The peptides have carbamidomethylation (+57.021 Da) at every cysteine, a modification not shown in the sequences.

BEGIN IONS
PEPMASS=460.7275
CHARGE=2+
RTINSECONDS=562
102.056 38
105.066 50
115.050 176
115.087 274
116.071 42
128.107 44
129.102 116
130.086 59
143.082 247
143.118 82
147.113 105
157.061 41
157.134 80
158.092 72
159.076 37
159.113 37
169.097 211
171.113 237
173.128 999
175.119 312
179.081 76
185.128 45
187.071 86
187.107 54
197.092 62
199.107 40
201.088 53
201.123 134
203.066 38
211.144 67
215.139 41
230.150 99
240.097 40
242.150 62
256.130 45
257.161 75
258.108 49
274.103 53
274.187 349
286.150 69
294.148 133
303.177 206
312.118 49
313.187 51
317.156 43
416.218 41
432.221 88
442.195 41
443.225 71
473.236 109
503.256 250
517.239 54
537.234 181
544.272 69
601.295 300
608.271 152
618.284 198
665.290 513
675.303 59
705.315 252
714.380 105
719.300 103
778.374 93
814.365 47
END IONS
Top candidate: AALGAGGEM[Oxidation]K - 99%
Elemental formula: C37H65N11O14S
Calculated monoisotopic mass: 919.4433 Da
Share of listed intensity explained: 34%
Bond coverage: 6 of 9
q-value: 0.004
Precursor neutral mass: 919.440 Da
Peptide ends: one end was not made by the enzyme
Residues the ladder does not order: G6-E8
Fragment assignments:
| m/z | ion |
|---|---|
| 147.113 | y1 |
| 294.148 | y2 |
| 537.234 | y5 |
| 608.271 | y6 |
| 665.290 | y7 |
| 778.374 | y8 |
| 143.082 | b2 |
| 313.187 | b4 |
| 129.102 | y1-H2O |
| 130.086 | y1-NH3 |
| 230.150 | y2-CH4SO |
| 473.236 | y5-CH4SO |
| 544.272 | y6-CH4SO |
| 601.295 | y7-CH4SO |
| 714.380 | y8-CH4SO |
| 115.087 | a2 |
| 242.150 | ALG internal |
| 102.056 | Imm-E |

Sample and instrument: The peptides come from proteins digested with trypsin. Fragment spectra were generated by HCD and measured on Q Exactive HF.